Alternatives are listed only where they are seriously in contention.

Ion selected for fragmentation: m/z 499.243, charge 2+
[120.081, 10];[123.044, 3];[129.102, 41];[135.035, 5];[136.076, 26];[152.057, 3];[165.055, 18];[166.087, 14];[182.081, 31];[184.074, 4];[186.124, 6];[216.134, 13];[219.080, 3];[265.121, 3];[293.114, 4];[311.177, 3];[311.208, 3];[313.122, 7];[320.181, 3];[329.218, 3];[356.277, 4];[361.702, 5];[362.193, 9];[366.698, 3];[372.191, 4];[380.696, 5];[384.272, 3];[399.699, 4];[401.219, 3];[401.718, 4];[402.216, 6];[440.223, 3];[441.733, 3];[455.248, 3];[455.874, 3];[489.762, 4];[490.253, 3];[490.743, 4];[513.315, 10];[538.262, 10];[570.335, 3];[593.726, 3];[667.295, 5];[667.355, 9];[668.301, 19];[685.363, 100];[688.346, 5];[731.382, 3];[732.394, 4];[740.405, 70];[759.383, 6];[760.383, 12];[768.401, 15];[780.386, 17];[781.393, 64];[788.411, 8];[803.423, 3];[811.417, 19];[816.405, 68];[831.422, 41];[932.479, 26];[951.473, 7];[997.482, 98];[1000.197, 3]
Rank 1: RKVEGDMY (firm)
Calculated monoisotopic mass: 996.4699 Da | Cleavages seen: 5 of 7 | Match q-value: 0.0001 | Species: Homo sapiens | Measured neutral mass: 996.471 Da | Order taken from the database: R1-V3
Fragment ions:
ion	m/z
imm Y	136.076
y1	182.081
y2	313.122
a3	356.277
b3	384.272
b7-H2O^2	399.699
b4	513.315
b5	570.335
b6-H2O	667.355
b6	685.363
a7	788.411
b7	816.405
precursor	997.482

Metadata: The sample material stems from Homo sapiens. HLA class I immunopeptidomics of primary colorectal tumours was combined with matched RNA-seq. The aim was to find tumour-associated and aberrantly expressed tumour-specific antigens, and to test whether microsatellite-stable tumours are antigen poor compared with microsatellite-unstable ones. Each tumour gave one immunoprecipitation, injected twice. The peptides went into the measurement without being digested by a protease. Data were collected on Orbitrap Ascend.